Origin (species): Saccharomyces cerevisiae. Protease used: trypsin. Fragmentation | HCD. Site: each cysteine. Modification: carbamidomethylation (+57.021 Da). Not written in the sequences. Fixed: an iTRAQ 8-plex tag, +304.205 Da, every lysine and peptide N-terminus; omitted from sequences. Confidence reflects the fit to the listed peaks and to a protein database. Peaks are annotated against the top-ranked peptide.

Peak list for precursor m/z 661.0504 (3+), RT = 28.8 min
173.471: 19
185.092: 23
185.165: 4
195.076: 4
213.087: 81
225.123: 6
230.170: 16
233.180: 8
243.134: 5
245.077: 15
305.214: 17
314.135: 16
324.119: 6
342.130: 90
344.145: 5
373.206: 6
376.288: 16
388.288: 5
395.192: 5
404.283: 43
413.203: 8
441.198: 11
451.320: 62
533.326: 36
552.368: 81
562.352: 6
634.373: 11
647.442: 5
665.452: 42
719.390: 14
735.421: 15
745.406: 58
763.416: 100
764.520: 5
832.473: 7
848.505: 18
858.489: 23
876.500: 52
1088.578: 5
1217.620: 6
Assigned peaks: internal PD-CO = 185.092 | internal PD = 213.087 | internal DE = 245.077 | whole tag = 305.214 | internal PDE-H2O = 324.119 | internal PDE = 342.130 | internal DEV = 344.145 | a1 = 376.288 | b1 = 404.283 | internal PDEV = 441.198 | y1 = 451.320 | b2 = 533.326 | y2 = 552.368 | a3 = 634.373 | y3-H2O = 647.442 | y3 = 665.452 | a4 = 735.421 | b4-H2O = 745.406 | b4 = 763.416 | y4 = 764.520 | a5 = 848.505 | b5-H2O = 858.489 | b5 = 876.500 | b7 = 1088.578 | b8 = 1217.620
Candidates, best first:
1. VEETLPDEVLTK	0.99
Elemental formula: C74[13C]14H149N19[15N]2O29
Monoisotopic mass: 1980.1240 Da
Matched intensity: 86%
Protein match: Flavoprotein-like protein YCP4 (YCP4, P25349)
Position in protein: 38-49
Taxon: Saccharomyces cerevisiae
Precursor neutral mass: 1980.129 Da